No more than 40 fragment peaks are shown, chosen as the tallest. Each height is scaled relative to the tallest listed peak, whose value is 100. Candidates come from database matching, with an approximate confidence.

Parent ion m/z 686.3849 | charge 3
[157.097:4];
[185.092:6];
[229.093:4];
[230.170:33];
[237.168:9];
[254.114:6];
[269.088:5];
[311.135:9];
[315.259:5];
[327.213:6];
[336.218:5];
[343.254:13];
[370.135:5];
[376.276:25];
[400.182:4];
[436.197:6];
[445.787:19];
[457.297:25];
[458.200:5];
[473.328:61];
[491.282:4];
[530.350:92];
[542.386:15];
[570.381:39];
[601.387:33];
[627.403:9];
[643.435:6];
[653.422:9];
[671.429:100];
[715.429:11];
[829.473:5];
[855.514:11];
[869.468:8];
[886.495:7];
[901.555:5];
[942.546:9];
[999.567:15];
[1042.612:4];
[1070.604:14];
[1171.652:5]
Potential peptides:
1. [TMT6plex]-LNITPSSGATGNNAGPK[TMT6plex]	confident
Modifications: a TMT 6/10/11-plex tag on the N-terminus and a TMT 6/10/11-plex tag on K17
Explained intensity: 87%
Bonds covered: 15 of 16
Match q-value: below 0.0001
Ions assigned: y1 (376.276); y2 (473.328); y2 2+ (237.168); y3 (530.350); y4 (601.387); y5 (715.429); y6 (829.473); y7 (886.495); b1 (343.254); b2 (457.297); b3 (570.381); b4 (671.429); b6 (855.514); b7 (942.546); b8 (999.567); b9 (1070.604); b10 (1171.652); y7-NH3 (869.468); b4-H2O (653.422); a1 (315.259); a3 (542.386); a4 (643.435); a9 (1042.612); PS-CO internal (157.097); PS internal (185.092); NN internal (229.093); PSSGA internal (400.182); tag ion (230.170)

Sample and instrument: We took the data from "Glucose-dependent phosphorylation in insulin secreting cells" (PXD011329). The sample derives from Rattus norvegicus. Recorded for this sample: strain: INS-1E; material: cell lysate; medium: Krebs-Ringer bicarbonate HEPES buffer; multiplexed conditions: high glucose 16.7 mM and low glucose 2.5 mM at 5, 30 and 60 min. Proteins were proteolysed with trypsin. Acquisition was done on LTQ Orbitrap Elite.